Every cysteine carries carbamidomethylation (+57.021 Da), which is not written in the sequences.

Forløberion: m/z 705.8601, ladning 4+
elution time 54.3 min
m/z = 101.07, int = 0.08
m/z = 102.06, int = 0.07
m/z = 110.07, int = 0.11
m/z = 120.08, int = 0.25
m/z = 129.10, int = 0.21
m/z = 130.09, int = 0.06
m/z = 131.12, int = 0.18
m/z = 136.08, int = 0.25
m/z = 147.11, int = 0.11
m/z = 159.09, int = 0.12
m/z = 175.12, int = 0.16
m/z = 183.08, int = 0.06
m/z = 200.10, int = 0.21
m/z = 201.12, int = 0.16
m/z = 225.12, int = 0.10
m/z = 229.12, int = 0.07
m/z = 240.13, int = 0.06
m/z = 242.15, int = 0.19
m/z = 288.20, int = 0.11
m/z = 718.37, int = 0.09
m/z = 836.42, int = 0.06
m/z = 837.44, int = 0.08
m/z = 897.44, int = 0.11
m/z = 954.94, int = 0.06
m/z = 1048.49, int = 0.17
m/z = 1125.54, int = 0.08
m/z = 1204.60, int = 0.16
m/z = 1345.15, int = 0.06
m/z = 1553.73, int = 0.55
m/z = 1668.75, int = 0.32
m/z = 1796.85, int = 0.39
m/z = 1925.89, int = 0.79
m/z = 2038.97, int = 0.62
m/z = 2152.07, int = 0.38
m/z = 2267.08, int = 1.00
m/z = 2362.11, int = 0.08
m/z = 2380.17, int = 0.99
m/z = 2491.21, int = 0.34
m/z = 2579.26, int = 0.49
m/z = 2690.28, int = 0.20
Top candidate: LQAQLDLIEKDYADRETQELWSR
How sure: very strong, 99%
Mods: none; Elemental formula: C123H194N34O42; Theoretical neutral mass: 2819.4090 Da; Precursor mass error: +0.8 ppm; Protein match: Fructosamine-3-kinase (Fn3k, Q9ER35); Residues: 173-195; Precursor neutral mass: 2819.411 Da; Stretches of unproven order: L1-Q2, A3-Q4, Y12-D14, E16-S22
Peak labels: Imm-Q = 101.07 | Imm-E = 102.06 | Imm-Y = 136.08 | Imm-W = 159.09 | y1 = 175.12 | int QA = 200.10 | int LD-CO = 201.12 | b2-NH3 = 225.12 | int LD = 229.12 | b2 = 242.15 | y15-NH3 2+ = 954.94 | y8 = 1048.49 | y9 = 1204.60 | y22-H2O 2+ = 1345.15 | y12 = 1553.73 | y13 = 1668.75 | y14 = 1796.85 | y15 = 1925.89 | y16 = 2038.97 | y17 = 2152.07 | y18 = 2267.08 | y19 = 2380.17 | y20-NH3 = 2491.21 | y21 = 2579.26 | y22-NH3 = 2690.28

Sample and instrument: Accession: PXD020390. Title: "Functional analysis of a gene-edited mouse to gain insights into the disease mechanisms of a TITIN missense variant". organism=Mus musculus. Sample details: material: heart. The peptides come from proteins digested with trypsin. Analysis was carried out on Q Exactive.